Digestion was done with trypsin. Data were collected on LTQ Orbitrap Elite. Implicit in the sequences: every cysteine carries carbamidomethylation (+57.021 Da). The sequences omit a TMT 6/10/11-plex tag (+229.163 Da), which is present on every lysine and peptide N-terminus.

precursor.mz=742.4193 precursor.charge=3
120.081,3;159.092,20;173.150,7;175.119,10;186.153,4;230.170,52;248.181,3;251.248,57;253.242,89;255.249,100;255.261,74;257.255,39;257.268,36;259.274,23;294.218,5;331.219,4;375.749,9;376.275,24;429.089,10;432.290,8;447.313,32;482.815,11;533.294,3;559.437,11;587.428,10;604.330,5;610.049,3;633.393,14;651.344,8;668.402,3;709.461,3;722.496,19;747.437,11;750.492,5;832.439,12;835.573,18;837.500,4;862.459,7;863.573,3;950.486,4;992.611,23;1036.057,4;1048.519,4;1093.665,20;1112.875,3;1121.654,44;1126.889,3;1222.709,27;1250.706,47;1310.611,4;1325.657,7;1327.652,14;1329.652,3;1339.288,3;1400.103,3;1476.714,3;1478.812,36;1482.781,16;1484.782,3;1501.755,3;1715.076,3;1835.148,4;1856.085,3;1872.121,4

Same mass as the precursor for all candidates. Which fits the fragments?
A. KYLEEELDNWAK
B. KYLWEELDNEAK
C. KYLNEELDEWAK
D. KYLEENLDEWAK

Candidate A. Series b and y, matched ions: 15 for A, 8 for B, 9 for C and 11 for D.

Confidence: 99%
Peak assignments:
immonium W	159.092
intact tag	230.170
b(1)²⁺	294.218
b(2)²⁺	375.749
y(1)	376.275
b(3)²⁺	432.290
y(2)	447.313
a(1)	559.437
b(1)	587.428
y(3)	633.393
a(2)	722.496
y(4)	747.437
b(2)	750.492
a(3)	835.573
y(5)	862.459
b(3)	863.573
b(4)	992.611
a(5)	1093.665
b(5)	1121.654
a(6)	1222.709
b(6)	1250.706
b(8)	1478.812
Probable second peptide in the scan: TAMALDESLFR (2+, m/z 741.90): y(1) 175.119, b(3) 533.294, b(4) 604.330, y(5) 651.344, b(6) 832.439, b(8) 1048.519